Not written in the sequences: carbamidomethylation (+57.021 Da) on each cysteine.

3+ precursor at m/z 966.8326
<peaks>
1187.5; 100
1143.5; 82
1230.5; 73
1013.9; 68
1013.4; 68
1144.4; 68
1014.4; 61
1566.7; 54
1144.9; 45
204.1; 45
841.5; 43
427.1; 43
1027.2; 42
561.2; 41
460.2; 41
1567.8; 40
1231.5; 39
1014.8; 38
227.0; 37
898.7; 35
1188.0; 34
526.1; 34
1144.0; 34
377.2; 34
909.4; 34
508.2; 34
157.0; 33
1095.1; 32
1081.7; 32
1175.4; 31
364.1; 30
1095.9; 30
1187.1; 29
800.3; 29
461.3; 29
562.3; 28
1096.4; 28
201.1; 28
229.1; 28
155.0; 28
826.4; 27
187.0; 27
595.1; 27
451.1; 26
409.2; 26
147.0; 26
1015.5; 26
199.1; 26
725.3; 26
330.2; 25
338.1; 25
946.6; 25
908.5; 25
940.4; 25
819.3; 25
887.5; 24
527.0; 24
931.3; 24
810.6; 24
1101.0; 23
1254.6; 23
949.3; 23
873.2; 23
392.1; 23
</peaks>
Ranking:
1) GGPGSAVSPYPTFNPSSDVAALHKAIMVK (0.90)
Modifications: none
Formula: C130H204N34O39S
Monoisotopic mass: 2897.4746 Da
Share of listed intensity explained: 35%
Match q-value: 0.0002
Protein: Annexin A1 (ANXA1, P04083)
Taxon: Homo sapiens
Precursor neutral mass: 2897.476 Da
Residues whose order the peaks leave open: G1-A6, P11-N14, P15-V19, A20-L22, H23-K24, A25-I26, M27-V28
Labelled peaks: [(1187.5, "y22²⁺"), (1143.5, "y21²⁺"), (1013.9, "y19²⁺"), (1566.7, "y15"), (427.1, "b6"), (561.2, "y5"), (1567.8, "y15 isotope"), (526.1, "b7"), (377.2, "y3"), (909.4, "b19²⁺"), (508.2, "b7-H2O"), (1095.1, "y20²⁺"), (1081.7, "y10"), (1096.4, "b23-H2O²⁺"), (229.1, "y2-NH3"), (826.4, "y7"), (595.1, "b8-H2O"), (147.0, "y1"), (873.2, "b10")]

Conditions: The sample was taken from Homo sapiens. Experimental condition: material: cervical cytology cells (ThinPrep liquid-based sample); method: Orbitrap Fusion Lumos, DDA. The proteins had been digested by trypsin. Expect fragment mass errors of up to 0.5 m/z.